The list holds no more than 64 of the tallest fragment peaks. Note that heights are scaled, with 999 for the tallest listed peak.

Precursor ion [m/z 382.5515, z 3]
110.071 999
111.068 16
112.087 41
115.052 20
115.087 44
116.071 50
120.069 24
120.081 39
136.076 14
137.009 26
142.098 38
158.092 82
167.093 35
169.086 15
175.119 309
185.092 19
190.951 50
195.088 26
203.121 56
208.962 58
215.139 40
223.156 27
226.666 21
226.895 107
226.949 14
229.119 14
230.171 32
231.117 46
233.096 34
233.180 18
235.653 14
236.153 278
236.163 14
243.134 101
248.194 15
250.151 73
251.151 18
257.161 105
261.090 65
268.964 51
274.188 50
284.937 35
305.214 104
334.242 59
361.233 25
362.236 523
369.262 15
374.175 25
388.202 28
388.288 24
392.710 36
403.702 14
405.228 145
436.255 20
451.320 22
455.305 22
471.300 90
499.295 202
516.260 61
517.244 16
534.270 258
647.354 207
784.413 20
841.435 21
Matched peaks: 175.119 y1 +R, 274.188 y2 +V, 405.228 y3 +M, 534.270 y4 +E, 647.354 y5 +L, 784.413 y6 +H, 392.710 y6²⁺, 362.236 b1 +(+304.21)-G, 499.295 b2 +H, 250.151 b2²⁺, 158.092 y1-NH3, 257.161 y2-NH3, 388.202 y3-NH3, 516.260 y4-H2O, 517.244 y4-NH3, 334.242 a1, 471.300 a2, 203.121 MV-CO internal, 215.139 LE-CO internal, 223.156 HL-CO internal, 231.117 MV internal, 233.096 EM-CO internal, 243.134 LE internal, 251.151 HL internal, 261.090 EM internal, 374.175 LEM internal, 110.071 immonium H, 112.087 immonium R-NH3, 305.214 intact tag
Top hit: (+304.21)-GHLEMVR
Posterior probability: 99%
Alternative assignments: none
Molecular formula: C43[13C]7H85N13[15N]2O13S; Calculated mass: 1144.6348 Da; Precursor error: -1.8 ppm; Matched intensity: 75%; Bonds covered: 6 of 6; From protein: Ankyrin repeat domain-containing protein 17 (ANKRD17, O75179); Location: 412-418; Residues whose order the peaks leave open: none

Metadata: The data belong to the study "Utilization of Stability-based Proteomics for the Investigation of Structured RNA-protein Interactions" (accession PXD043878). Biological source: Homo sapiens. The sample: strain: LNCaP; material: nuclear lysate. The protease here was trypsin. Instrument: Orbitrap Exploris 480, HCD.